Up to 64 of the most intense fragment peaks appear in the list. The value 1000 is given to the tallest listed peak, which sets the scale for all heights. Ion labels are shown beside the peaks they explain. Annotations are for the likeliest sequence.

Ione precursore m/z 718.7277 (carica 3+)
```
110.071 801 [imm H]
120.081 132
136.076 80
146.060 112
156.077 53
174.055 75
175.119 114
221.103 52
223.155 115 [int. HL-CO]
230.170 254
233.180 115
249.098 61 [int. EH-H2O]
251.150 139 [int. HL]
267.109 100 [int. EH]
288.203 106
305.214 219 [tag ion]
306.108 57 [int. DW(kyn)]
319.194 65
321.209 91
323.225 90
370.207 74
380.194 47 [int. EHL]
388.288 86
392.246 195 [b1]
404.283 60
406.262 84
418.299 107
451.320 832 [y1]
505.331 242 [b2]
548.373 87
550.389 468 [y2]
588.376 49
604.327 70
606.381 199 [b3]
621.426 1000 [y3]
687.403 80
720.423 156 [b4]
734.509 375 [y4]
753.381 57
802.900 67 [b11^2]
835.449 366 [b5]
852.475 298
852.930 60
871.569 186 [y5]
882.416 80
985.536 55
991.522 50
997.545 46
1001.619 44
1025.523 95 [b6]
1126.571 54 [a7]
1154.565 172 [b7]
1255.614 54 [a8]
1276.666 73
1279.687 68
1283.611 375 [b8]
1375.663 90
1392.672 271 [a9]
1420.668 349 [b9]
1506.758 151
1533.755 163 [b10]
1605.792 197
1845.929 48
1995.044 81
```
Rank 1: (tmtpro)-SLTNDW(kyn)EEHLAVK(tmtpro) (very likely)
Modified residues: a TMTpro tag on the N-terminus, oxidation to kynurenine on W6 and a TMTpro tag on K13; Elemental formula: C83[13C]14H154N20[15N]4O30; Bond coverage: 12 of 12; Source protein: Heat shock protein HSP 90-alpha (Hsp90aa1, P07901); Location: 316-328; Taxon: Mus musculus; Observed mass: 2153.161 Da; Residues whose order the peaks leave open: none

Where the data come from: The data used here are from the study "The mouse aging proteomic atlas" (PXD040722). Sample organism: Mus musculus. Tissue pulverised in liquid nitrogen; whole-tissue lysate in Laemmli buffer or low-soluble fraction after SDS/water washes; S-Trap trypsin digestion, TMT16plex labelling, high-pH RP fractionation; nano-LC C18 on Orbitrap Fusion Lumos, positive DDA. Recorded for this sample: strain: C57BL/6J; genotype: wild type; mixed in run: ages 6, 15, 24 and 30 months. Protein digestion was performed with trypsin. The peptides were measured on Orbitrap Fusion Lumos.